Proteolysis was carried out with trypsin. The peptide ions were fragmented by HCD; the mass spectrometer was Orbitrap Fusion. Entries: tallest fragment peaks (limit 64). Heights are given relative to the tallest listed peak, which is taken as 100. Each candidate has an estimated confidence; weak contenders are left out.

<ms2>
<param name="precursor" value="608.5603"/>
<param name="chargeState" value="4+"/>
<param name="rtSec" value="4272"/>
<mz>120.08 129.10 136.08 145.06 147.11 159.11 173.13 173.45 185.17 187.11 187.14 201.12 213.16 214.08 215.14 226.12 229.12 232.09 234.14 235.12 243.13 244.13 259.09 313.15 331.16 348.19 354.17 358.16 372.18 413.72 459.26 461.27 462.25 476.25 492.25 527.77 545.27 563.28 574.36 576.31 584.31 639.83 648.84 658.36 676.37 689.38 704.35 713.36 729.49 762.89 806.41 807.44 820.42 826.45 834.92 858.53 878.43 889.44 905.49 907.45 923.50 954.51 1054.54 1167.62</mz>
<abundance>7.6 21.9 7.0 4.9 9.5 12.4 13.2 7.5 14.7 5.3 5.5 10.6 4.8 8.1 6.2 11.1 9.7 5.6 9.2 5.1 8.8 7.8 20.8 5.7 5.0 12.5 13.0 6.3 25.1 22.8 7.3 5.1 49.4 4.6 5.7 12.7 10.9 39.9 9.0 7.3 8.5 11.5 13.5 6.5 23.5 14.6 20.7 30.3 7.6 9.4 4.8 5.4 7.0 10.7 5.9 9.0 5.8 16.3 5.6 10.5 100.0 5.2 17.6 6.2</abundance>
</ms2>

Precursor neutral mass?
M = (m/z − 1.00728) × 4 = 2430.212 Da.

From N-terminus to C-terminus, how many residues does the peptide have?
Residue count: 22.

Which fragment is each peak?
[(147.11, "y1"), (234.14, "y2"), (348.19, "y3"), (461.27, "y4"), (574.36, "y5"), (689.38, "y6"), (826.45, "y7"), (413.72, "y7 2+"), (923.50, "y8"), (462.25, "y8 2+"), (1054.54, "y9"), (527.77, "y9 2+"), (1167.62, "y10"), (584.31, "y10 2+"), (648.84, "y11 2+"), (713.36, "y12 2+"), (762.89, "y13 2+"), (806.41, "y14 2+"), (834.92, "y15 2+"), (878.43, "y16 2+"), (244.13, "b2"), (492.25, "b4"), (563.28, "b5"), (676.37, "b6"), (820.42, "b8"), (907.45, "b9"), (129.10, "y1-H2O"), (331.16, "y3-NH3"), (905.49, "y8-H2O"), (639.83, "y11-H2O 2+"), (704.35, "y12-H2O 2+"), (226.12, "b2-H2O"), (545.27, "b5-H2O"), (658.36, "b6-H2O"), (889.44, "b9-H2O"), (145.06, "int SG"), (159.11, "int SV-CO"), (173.13, "int LS-CO"), (187.11, "int SV"), (201.12, "int LS"), (214.08, "int SGS-H2O"), (215.14, "int EL-CO"), (229.12, "int VE"), (232.09, "int SGS"), (235.12, "int PH"), (243.13, "int EL"), (259.09, "int EE"), (354.17, "int EEL-H2O"), (358.16, "int VEE"), (372.18, "int EEL"), (576.31, "int PHDLI"), (120.08, "imm F")]

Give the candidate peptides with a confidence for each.
DKFTALSGSVEELMPHDLINSK
Conf.: 99%

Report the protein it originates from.
DNA-directed RNA polymerase subunit beta (rpoB, A0AA86AJL6, Sulfurospirillum multivorans), residues 492 to 513.

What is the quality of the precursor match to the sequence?
Expected m/z 608.5598; deviation +0.8 ppm.